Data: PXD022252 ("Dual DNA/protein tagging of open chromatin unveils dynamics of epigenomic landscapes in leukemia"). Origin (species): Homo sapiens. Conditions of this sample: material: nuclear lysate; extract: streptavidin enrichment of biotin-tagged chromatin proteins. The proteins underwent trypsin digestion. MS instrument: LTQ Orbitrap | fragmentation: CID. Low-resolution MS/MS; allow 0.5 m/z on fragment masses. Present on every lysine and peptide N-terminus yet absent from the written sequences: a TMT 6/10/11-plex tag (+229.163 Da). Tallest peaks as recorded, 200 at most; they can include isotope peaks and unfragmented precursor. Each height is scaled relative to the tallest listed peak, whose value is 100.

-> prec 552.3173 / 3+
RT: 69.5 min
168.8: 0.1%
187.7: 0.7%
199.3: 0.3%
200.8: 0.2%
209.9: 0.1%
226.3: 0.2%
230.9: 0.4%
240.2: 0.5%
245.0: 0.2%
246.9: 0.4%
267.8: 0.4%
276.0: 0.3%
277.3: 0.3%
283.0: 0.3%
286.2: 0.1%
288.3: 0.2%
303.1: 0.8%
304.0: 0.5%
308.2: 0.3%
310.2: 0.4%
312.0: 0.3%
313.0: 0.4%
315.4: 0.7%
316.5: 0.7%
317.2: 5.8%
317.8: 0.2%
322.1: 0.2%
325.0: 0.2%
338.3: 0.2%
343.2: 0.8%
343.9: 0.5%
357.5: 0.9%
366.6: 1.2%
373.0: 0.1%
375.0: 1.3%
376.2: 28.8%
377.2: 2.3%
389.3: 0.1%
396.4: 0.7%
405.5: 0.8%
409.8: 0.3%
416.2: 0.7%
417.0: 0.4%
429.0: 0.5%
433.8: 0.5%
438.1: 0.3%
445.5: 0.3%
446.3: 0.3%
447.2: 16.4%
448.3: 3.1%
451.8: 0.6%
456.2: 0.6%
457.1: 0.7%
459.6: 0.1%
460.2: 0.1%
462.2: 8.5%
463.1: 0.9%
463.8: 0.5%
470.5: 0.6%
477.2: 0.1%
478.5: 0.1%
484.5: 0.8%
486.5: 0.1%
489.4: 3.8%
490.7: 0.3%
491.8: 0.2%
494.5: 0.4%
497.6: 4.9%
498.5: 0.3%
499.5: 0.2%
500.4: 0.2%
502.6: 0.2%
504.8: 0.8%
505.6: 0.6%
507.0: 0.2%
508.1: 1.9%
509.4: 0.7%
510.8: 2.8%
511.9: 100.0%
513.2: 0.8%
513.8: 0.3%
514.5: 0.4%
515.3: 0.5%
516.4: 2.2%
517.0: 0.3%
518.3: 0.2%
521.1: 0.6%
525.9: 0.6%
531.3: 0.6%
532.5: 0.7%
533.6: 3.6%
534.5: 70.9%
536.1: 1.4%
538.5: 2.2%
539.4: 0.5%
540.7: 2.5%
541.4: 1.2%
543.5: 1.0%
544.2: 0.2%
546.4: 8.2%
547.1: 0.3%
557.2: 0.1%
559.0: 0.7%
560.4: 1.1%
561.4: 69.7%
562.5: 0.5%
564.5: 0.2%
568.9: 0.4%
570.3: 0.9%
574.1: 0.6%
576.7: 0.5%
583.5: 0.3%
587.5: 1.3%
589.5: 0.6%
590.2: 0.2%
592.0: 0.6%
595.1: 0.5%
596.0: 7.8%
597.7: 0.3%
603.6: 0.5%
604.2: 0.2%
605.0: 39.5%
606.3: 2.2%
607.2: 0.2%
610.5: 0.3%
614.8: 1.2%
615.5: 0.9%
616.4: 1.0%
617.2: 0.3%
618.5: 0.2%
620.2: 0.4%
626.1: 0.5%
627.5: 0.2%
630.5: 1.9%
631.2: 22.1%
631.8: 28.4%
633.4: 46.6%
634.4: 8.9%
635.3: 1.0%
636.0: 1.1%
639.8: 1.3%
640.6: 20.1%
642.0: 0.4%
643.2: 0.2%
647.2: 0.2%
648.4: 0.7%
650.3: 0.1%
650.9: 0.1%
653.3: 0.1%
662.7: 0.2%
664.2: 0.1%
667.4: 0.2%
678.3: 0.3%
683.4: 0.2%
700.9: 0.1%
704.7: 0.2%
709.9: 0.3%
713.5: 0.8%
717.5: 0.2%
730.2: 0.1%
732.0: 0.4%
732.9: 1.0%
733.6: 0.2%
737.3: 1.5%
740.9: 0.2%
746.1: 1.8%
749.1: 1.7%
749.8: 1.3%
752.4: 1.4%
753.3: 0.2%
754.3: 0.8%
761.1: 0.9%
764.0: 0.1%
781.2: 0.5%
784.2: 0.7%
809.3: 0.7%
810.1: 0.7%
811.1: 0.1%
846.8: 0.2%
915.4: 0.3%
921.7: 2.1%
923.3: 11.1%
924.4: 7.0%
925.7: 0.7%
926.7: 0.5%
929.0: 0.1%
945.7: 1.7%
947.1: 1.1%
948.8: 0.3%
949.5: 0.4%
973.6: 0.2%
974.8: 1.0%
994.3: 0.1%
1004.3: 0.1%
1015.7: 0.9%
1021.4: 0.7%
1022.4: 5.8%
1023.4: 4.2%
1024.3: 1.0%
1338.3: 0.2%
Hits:
1. FMPFGNVVSAK, probability 99%
Modifications: only the fixed ones | Monoisotopic mass: 1653.9318 Da | Bond coverage: 5 of 10 | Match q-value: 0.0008 | Source protein: CUGBP Elav-like family member 1 (CELF1, Q92879) | Position in protein: 421-431 | Protein's organism: Homo sapiens | Peptide ends: one end was not made by the enzyme | Residues the ladder does not order: F1-N6
Interpreted peaks:
- 317.2: y4++
- 376.2: y1
- 447.2: y2
- 448.3: y2 iso1
- 462.2: b6++
- 511.9: b7++
- 516.4: y3-H2O
- 534.5: y3
- 546.4: p-H2O+++
- 561.4: b8++
- 605.0: b9++
- 633.4: y4
- 634.4: y4 iso1
- 640.6: b10++
- 923.3: b6
- 924.4: b6 iso1
- 1022.4: b7
- 1023.4: b7 iso1